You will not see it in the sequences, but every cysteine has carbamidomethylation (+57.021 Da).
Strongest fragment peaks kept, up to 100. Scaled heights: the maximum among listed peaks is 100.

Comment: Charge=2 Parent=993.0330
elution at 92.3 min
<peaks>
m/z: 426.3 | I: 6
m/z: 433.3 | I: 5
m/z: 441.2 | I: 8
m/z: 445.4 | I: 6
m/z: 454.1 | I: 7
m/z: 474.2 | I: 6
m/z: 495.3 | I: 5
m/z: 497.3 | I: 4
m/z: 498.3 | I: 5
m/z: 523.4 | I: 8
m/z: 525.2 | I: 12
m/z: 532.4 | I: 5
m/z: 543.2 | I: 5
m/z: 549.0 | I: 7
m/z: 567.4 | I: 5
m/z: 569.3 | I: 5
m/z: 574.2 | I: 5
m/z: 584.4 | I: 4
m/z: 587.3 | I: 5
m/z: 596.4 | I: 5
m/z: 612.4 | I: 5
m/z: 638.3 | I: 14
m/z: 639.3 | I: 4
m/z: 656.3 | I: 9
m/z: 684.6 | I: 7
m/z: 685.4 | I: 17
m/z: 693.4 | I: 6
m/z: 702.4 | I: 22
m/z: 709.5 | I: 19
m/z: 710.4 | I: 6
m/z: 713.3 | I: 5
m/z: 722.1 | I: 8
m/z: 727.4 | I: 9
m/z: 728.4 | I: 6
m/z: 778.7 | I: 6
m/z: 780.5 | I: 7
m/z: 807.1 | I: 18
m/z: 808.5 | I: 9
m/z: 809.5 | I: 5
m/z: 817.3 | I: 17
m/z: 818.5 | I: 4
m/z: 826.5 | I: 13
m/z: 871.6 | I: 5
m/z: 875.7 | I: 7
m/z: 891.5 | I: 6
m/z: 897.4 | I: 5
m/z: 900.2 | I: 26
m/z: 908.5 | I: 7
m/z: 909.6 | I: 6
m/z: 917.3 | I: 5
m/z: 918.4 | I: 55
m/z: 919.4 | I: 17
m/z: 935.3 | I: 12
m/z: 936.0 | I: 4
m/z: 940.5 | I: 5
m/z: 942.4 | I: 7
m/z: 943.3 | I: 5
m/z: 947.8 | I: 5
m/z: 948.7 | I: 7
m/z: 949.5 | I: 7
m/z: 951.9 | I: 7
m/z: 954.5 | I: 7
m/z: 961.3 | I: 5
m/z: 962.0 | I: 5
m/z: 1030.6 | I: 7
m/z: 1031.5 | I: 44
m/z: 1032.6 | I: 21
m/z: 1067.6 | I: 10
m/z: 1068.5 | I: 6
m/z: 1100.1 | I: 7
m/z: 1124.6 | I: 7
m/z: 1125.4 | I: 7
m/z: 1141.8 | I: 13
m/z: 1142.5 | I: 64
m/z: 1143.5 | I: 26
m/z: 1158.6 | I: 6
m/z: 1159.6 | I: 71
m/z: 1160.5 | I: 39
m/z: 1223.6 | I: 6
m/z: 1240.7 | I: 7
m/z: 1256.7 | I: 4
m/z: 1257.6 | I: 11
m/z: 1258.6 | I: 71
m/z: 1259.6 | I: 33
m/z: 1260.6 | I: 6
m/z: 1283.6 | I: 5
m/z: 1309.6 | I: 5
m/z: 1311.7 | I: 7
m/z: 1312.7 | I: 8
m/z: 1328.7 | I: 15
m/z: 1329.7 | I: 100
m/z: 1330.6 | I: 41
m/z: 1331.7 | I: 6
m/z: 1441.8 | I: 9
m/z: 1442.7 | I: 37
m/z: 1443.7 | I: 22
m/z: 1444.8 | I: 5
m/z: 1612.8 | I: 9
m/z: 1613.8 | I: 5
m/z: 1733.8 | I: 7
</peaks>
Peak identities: 574.2 -> y5, 702.4 -> y6 +Q, 817.3 -> y7 +D, 918.4 -> y8 +T, 1031.5 -> y9 +I, 1159.6 -> y10 +Q, 1258.6 -> y11 +V, 1329.7 -> y12 +A, 1442.7 -> y13 +L, 722.1 -> y13^2, 1612.8 -> y15 +GL, 807.1 -> y15^2, 900.2 -> y17^2 +GE, 543.2 -> b6, 656.3 -> b7 +L, 727.4 -> b8 +A, 826.5 -> b9 +V, 954.5 -> b10 +Q, 1067.6 -> b11 +I, 1283.6 -> b13 +TD, 1733.8 -> b17, 685.4 -> y6-NH3, 1142.5 -> y10-NH3, 1240.7 -> y11-H2O, 1311.7 -> y12-H2O, 1312.7 -> y12-NH3, 525.2 -> b6-H2O, 638.3 -> b7-H2O, 808.5 -> b9-H2O, 809.5 -> b9-H2O M+1, 919.4 -> y8 M+1, 1032.6 -> y9 M+1, 1068.5 -> b11 M+1, 1143.5 -> y10-NH3 M+1, 1160.5 -> y10 M+1, 1259.6 -> y11 M+1, 1330.6 -> y12 M+1, 1443.7 -> y13 M+1, 1613.8 -> y15 M+1
Candidate sequences:
  DAGEGLLAVQITDQEGK(+8.01)PK(+8.01) | 99%
Chemical formula: C72[13C]12H141N19[15N]4O31 | Calculated mass: 1984.0448 Da | Matched intensity: 70% | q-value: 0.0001 | From protein: Filamin-B (FLNB, O75369) | Location: 1546-1564 | Observed mass: 1984.051 Da | Stretches of unproven order: D1-A2, G3-E4, G5-L6, E15-K17, P18-K19

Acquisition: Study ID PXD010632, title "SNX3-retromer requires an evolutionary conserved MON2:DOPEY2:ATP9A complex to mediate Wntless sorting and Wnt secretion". The biological source of the sample is Homo sapiens. Proteins were digested with trypsin. Spectra were recorded on LTQ Orbitrap Velos using CID fragmentation. The fragment scans are low resolution (about ±0.5 m/z).